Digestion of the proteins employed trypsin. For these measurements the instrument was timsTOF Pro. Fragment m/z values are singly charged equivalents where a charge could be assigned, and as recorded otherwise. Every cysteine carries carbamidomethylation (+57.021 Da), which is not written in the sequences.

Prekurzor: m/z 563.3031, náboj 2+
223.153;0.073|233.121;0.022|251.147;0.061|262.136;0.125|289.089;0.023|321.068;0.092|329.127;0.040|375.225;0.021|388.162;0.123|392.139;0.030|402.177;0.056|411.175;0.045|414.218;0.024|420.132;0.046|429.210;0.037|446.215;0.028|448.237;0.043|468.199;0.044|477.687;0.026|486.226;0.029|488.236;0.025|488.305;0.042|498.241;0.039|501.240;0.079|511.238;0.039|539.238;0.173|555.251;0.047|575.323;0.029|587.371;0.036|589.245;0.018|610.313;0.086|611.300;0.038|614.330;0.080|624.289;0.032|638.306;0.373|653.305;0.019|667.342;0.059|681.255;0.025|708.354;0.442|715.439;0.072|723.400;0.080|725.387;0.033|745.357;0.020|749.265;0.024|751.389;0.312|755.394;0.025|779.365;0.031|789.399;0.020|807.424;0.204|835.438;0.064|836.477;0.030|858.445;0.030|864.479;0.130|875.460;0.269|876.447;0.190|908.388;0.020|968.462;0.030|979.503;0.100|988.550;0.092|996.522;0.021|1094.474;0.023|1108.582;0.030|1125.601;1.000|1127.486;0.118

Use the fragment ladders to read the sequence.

Taking the precursor at m/z 563.3031 with its charge of 2+, we get a neutral mass of 1124.592 Da.

y series read C-terminus first; origin at water plus a proton (19.018):
y2 262.136: +243.118 = a gap consistent with D + K, or G + W, or R + S
y3 375.225: +113.089 = L/I
y4 488.305: +113.080 = L/I
y5 587.371: +99.066 = V
y ion 715.439: +128.068 = a gap consistent with Q, or A + G
y ion 875.460: +160.021 = C(+57.02)
y ion 988.550: +113.090 = L/I
The gap from the last y ion to the whole peptide (MH+) is 137.05, which corresponds to H

For the b series, read from the N-terminus and start from a proton (1.007):
b2 251.147: +250.140 = a gap consistent with H + L/I
b3 411.175: +160.028 = C(+57.02)
b4 468.199: +57.024 = G
b5 539.238: +71.039 = A
b6 638.306: +99.068 = V
b7 751.389: +113.083 = L/I
b8 864.479: +113.090 = L/I
b9 979.503: +115.024 = D
Final b -> MH+ less water: 128.09 = K

The peptide comes out as HICGAVLIDK, calculated mass 1124.601 Da. Telling L from I takes more than these masses.

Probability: 99%
Ions assigned: 223.153 (a(2)+); 251.147 (b(2)+); 262.136 (y(2)+); 375.225 (y(3)+); 388.162 (internal CGAV); 402.177 (internal ICGA); 411.175 (b(3)+); 468.199 (b(4)+); 488.305 (y(4)+); 539.238 (b(5)+); 587.371 (y(5)+); 610.313 (a(6)+); 638.306 (b(6)+); 715.439 (y(7)+); 751.389 (b(7)+); 836.477 (a(8)+); 858.445 (y(8)-NH3+); 864.479 (b(8)+); 875.460 (y(8)+); 979.503 (b(9)+); 988.550 (y(9)+); 1125.601 (parent+)